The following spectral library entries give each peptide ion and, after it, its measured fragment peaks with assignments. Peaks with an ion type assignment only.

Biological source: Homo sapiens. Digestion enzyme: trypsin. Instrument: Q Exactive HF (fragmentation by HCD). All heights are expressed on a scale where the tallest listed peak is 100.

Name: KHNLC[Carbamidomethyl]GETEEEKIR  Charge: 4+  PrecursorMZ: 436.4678
102.055 28 E immonium
110.072 36 H immonium
133.043 27 C(cam) immonium
158.093 11 y1-NH3+
175.119 100 y1+
247.148 11 b4++
249.135 14 b2-NH3+
288.203 17 y2+
363.175 18 b3-NH3+
380.204 12 b3+
416.300 16 y3+
452.740 26 y7++
545.341 18 y4+
545.775 28 y9++
674.386 23 y5+
803.431 10 y6+
904.478 15 y7+
Confidence: 0.99

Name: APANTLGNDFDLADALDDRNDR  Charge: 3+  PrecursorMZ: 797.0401
120.081 58 F immonium
141.102 55 a2+
169.097 75 b2+
175.119 57 y1+
240.135 17 b3+
280.649 17 y4++
283.140 25 internal PAN
338.162 17 y5++
354.179 17 b4+
384.189 16 internal PANT
487.735 39 y8++
560.292 13 y4+
637.308 32 y11++
768.358 34 y13++
825.876 15 y14++
882.896 15 y15++
911.402 100 y16++
967.948 53 y17++
974.474 18 y8+
1018.465 38 y18++
1075.489 47 y19++
1102.503 17 y20-NH3++
1111.023 38 y20++
Confidence: 0.99